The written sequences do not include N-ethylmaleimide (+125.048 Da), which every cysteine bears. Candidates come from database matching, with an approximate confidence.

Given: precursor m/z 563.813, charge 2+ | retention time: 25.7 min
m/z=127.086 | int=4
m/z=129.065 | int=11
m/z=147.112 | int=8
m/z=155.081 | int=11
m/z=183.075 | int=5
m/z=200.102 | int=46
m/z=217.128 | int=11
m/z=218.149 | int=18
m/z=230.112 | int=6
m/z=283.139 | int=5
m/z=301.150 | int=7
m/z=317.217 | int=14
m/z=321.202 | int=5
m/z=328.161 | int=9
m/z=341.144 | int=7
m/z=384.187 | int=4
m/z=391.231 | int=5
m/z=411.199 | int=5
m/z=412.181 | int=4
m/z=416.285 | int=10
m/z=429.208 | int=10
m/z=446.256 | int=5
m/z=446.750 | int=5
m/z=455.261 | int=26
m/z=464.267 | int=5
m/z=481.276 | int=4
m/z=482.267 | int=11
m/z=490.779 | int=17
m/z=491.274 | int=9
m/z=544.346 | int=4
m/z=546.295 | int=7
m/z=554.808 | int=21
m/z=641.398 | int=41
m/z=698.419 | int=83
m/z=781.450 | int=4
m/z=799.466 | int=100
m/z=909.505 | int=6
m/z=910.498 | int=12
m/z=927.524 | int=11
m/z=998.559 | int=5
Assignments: 147.112 (y1 +K), 218.149 (y2 +A), 317.217 (y3 +V), 416.285 (y4 +V), 544.346 (y6 +GA), 641.398 (y7 +P), 321.202 (y7^2), 698.419 (y8 +G), 799.466 (y9 +T), 927.524 (y10 +Q), 464.267 (y10^2), 998.559 (y11 +A), 129.065 (b2 +GA), 200.102 (b3 +A), 328.161 (b4 +Q), 429.208 (b5 +T), 781.450 (y9-18), 391.231 (y9-18^2), 909.505 (y10-18), 910.498 (y10-17), 455.261 (y10-18^2), 490.779 (y11-18^2), 491.274 (y11-17^2), 411.199 (b5-18), 412.181 (b5-17), 554.808 (parent-18^2), 127.086 (GP-28 internal), 155.081 (GP internal), 230.112 (QT internal), 283.139 (GPGA internal), 301.150 (AQT internal), 384.187 (QTGP internal)
Peptide: GAAQTGPGAVVAK - 0.99
Modified residues: none
Intensity explained: 91%
Cleavages seen: 10 of 12
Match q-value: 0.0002
Order not fixed by the main ion series: G1-A2, G8-A9

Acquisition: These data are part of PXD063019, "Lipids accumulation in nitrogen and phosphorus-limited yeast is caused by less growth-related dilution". The study covers Yarrowia lipolytica and Rhodotorula toruloides. The sample: strain: IFO0880; material: cells; method: label-free data-dependent acquisition, Orbitrap Fusion Lumos. Digestion was done with trypsin. Fragmentation type: HCD.